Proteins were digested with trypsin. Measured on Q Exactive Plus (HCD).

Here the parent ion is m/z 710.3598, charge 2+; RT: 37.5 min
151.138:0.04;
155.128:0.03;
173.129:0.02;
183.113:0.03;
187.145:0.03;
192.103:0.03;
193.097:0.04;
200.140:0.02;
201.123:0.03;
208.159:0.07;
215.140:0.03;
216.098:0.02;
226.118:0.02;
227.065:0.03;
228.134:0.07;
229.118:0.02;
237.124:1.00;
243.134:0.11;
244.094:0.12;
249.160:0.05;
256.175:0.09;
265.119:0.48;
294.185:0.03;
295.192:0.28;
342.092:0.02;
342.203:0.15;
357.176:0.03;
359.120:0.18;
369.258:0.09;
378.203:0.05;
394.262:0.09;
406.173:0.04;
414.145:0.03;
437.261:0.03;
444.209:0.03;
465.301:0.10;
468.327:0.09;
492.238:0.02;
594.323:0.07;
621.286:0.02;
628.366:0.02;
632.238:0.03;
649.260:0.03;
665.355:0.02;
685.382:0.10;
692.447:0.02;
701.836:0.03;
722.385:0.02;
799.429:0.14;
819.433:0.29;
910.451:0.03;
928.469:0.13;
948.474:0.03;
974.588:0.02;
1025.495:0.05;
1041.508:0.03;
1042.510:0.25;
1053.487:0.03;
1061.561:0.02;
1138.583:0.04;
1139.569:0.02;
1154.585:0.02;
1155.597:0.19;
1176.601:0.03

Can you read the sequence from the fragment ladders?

Precursor m/z 710.3598 at 2+ works out to 1418.705 Da neutral mass.

y-ion ladder, read starting at the C-terminus, from H2O plus a proton (19.018):
y1 151.138: +132.120 = K(+4.03)
y2 208.159: +57.021 = G
y3 295.192: +87.033 = S
y4 394.262: +99.070 = V
y5 465.301: +71.039 = A
y6 628.366: +163.065 = Y
y7 685.382: +57.016 = G
y8 799.429: +114.047 = N
y9 928.469: +129.040 = E
y10 1042.510: +114.041 = N
y11 1155.597: +113.087 = L/I
Last y -> MH+ (whole peptide): 264.12 = a mass that would fit T + Y

b series (read from the N-terminus; start 1.007, a proton):
b2 265.119: +264.112 = a mass that would fit T + Y
b3 378.203: +113.084 = L/I
b5 621.286: +243.083 = a mass that would fit D + Q, or E + N, or G + W

Combined: [264.112]LNENGYAVSGK[+4.0251]. These steps give only the mass of each gap. Mass does not tell L from I, so L stands for either.

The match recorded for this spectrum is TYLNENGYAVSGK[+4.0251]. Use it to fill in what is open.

264.112 Da is TY, whose residues add up to 264.111.
Its calculated mass is 1418.698 Da, and the precursor gives 1418.705.

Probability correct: 0.99
Fragment ions: 151.138: y1, 200.140: int(LN-28), 208.159: y2, 216.098: int(NE-28), 228.134: int(LN), 237.124: a2, 244.094: int(NE), 265.119: b2, 295.192: y3, 357.176: int(LNE), 378.203: b3, 394.262: y4, 406.173: int(NGYA), 465.301: y5, 621.286: b5, 628.366: y6, 685.382: y7, 799.429: y8, 910.451: y9-18, 928.469: y9, 1025.495: y10-17, 1042.510: y10, 1155.597: y11